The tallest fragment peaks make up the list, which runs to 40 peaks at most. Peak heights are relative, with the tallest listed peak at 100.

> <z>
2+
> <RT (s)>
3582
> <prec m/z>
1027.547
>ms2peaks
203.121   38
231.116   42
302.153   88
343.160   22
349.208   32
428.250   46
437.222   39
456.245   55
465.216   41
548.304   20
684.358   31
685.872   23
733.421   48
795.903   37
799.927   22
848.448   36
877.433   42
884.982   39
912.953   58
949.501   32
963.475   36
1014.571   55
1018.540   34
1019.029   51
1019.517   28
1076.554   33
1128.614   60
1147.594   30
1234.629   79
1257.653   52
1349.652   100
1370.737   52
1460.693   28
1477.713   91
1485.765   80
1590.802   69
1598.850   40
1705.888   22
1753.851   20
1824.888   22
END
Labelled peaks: 1485.765 is y13, 1128.614 is y10, 1014.571 is y9, 456.245 is b5, 1370.737 is y12, 1257.653 is y11, 1019.029 is precursor-NH3++, 428.250 is a5, 1598.850 is y14, 884.982 is y16++, 1018.540 is precursor-H2O++, 949.501 is y17++, 349.208 is y3, 684.358 is b7, 685.872 is y12++, 1705.888 is b16, 799.927 is y14++, 343.160 is b4, 548.304 is y5
Peptide candidates: {"GVEGLIDIENPNRVAQTTK": "very high"}
Elemental formula: C87H148N26O31
Explained intensity: 43%
Bond coverage: 11 of 18
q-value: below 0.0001
From protein: 28 kDa heat- and acid-stable phosphoprotein (Pdap1, Q3UHX2)
Measured neutral mass: 2053.079 Da

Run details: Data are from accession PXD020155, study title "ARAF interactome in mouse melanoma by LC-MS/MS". The sample was prepared from Mus musculus. Recorded for this sample: strain: NRAS-mutated mouse melanoma cells; material: cultured melanoma cells; medium: HAM F-12 with 10% fetal bovine serum; extract: anti-ARAF immunoprecipitation, on-bead tryptic digest. Protein digestion was performed with trypsin. Mass spectrometer: Q Exactive HF-X. Fragmentation method: HCD.